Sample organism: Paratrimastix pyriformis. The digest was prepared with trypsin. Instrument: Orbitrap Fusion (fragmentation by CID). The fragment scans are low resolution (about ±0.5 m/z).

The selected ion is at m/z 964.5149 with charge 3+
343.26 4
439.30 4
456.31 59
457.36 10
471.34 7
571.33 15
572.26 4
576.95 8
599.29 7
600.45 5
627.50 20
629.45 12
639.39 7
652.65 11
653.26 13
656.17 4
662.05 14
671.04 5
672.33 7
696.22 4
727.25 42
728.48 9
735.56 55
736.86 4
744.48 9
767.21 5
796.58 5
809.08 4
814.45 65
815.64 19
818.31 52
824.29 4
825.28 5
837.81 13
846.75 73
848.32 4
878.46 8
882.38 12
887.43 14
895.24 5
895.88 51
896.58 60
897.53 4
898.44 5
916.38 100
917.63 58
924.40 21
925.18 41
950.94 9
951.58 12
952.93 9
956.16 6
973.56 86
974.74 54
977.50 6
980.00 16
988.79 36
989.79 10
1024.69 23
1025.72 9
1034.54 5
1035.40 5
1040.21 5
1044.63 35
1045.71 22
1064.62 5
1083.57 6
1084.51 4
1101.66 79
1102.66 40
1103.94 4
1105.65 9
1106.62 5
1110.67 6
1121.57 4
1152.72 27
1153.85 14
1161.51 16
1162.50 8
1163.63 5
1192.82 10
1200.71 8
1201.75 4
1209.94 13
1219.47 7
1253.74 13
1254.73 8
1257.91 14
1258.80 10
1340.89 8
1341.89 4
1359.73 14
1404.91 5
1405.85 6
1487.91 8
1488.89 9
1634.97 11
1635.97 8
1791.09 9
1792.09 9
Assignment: (tmt)-LQQGASPLQTSFFGVGAGPFTDPALR
Estimated confidence: 99%
Formula: C129[13C]4H204N33[15N]O38
Precursor error: +1.7 ppm
Matched intensity: 65%
Backbone bonds with an ion: 18 of 25
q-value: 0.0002
Protein match: EIF5-mimic protein (PAPYR_8504, A0ABQ8UFZ7)
Protein positions: 86-111
Protein's organism: Paratrimastix pyriformis
Residues the ladder does not order: G4-S6, P7-L8, P19-F20, P23-R26
Annotation:
343.26	b1
439.30	y4-NH3
456.31	y4
457.36	y4+i
471.34	b2
571.33	y5
572.26	y5+i
599.29	b3
627.50	b10(2+)
629.45	y13(2+)
639.39	b4-NH3
672.33	y6
744.48	b12(2+)
796.58	b6-H2O
809.08	b13-H2O(2+)
814.45	b6
815.64	b6+i
818.31	b13(2+)
846.75	b14(2+)
895.88	b15(2+)
898.44	y8-H2O
916.38	y8
924.40	b16(2+)
973.56	y9
974.74	y9+i
988.79	b18(2+)
1024.69	b8
1025.72	b8+i
1044.63	y10
1045.71	y10+i
1101.66	y11
1102.66	y11+i
1110.67	b20(2+)
1152.72	b9
1153.85	b9+i
1161.51	b21(2+)
1200.71	y12
1201.75	y12+i
1209.94	b22-H2O(2+)
1253.74	b10
1254.73	b10+i
1340.89	b11
1341.89	b11+i
1404.91	y14
1405.85	y14+i
1487.91	b12
1634.97	b13
1635.97	b13+i
1791.09	b15
1792.09	b15+i